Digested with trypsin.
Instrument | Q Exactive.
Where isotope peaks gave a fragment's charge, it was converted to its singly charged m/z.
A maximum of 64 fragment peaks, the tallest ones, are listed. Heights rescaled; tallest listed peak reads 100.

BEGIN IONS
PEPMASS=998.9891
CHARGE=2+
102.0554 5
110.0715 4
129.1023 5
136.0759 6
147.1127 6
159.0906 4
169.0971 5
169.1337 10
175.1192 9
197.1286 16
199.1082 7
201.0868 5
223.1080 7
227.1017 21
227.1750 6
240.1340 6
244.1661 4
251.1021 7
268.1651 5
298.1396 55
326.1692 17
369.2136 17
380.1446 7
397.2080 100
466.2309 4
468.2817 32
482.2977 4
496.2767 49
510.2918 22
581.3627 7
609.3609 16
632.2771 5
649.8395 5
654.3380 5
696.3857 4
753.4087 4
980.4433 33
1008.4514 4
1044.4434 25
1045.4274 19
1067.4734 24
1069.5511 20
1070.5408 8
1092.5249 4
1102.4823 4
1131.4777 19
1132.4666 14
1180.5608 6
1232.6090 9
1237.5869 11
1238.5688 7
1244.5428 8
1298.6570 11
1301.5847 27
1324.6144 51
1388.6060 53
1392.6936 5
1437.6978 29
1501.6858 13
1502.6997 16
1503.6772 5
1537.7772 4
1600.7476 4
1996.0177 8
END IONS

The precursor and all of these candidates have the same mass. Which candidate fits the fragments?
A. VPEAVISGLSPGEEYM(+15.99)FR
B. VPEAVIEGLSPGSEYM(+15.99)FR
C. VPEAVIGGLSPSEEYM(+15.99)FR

VPEAVISGLSPGEEYM(+15.99)FR, listed as A. Counting the matched b and y ions gives 16 for A, 10 for B and 10 for C.

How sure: 99%
Marked peaks:
mz,ion
397.2080,b4
298.1396,int. PEA
1388.6060,y12
1324.6144,y12-CH4SO
496.2767,b5
980.4433,y8-CH4SO
468.2817,a5
1437.6978,y13-CH4SO
1301.5847,y11
1044.4434,y8
1067.4734,y9-CH4SO
510.2918,int. PEAVI
227.1017,int. PE
1131.4777,y9
369.2136,a4
326.1692,b3
609.3609,b6
197.1286,b2
1502.6997,y13 isotope
1501.6858,y13
1237.5869,y11-CH4SO
169.1337,a2
175.1192,y1
1244.5428,y10
581.3627,a6
199.1082,int. PE-CO
1180.5608,y10-CH4SO
136.0759,imm(Y)
201.0868,int. EA
102.0554,imm(E)
632.2771,y4
1600.7476,y14
753.4087,b8
696.3857,b7